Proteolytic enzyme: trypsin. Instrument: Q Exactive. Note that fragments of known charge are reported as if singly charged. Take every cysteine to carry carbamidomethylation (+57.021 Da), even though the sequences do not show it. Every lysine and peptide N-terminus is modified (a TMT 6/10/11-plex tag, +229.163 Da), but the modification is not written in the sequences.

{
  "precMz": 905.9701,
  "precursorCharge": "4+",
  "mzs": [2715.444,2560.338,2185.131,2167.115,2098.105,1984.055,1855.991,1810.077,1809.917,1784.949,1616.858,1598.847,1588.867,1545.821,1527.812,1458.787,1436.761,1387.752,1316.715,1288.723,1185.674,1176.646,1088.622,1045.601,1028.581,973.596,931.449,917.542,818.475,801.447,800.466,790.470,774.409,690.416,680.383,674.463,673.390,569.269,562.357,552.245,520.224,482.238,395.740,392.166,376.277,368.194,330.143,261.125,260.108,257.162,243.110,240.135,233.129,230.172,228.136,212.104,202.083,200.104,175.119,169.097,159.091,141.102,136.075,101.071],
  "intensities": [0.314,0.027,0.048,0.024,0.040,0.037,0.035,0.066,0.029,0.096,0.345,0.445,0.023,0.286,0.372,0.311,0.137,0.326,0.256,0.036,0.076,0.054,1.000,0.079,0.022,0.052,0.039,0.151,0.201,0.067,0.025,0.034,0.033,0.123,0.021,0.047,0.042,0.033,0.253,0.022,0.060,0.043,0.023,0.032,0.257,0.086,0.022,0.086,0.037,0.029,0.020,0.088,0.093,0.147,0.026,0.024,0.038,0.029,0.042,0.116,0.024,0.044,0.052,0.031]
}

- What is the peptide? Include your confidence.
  {"SKPMADPMAASAPAAQNSPYMQVQQWK": "high, 99%"}

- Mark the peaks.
  y1	376.277
y2	562.357
y3	690.416
y4	818.475
y5	917.542
y6	1045.601
y7	1176.646
y9	1436.761
b2	674.463
b5	973.596
b6	1088.622
b7	1185.674
b8	1316.715
b9	1387.752
b10	1458.787
b11	1545.821
b12	1616.858
b14	1784.949
b15	1855.991
b16	1984.055
b17	2098.105
b18	2185.131
y3-NH3	673.390
y4-H2O	800.466
y4-NH3	801.447
y6-NH3	1028.581
b11-H2O	1527.812
b12-H2O	1598.847
b18-H2O	2167.115
a8	1288.723
a12	1588.867
internal AP-CO	141.102
internal AP	169.097
internal AQ	200.104
internal NS	202.083
internal QV	228.136
internal PY-CO	233.129
internal APA	240.135
internal QN	243.110
internal MQ	260.108
internal PY	261.125
internal QNS	330.143
internal PAAQ	368.194
internal PYM	392.166
internal PAAQN	482.238
internal PYMQ	520.224
internal PAAQNS	569.269
Q immonium	101.071
Y immonium	136.075
W immonium	159.091
tag ion	230.172

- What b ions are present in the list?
  b2, b5, b6, b7, b8, b9, b10, b11, b12, b14, b15, b16, b17 and b18.

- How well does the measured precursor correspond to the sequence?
  The deviation from the calculated m/z of 905.9712 is -1.2 ppm.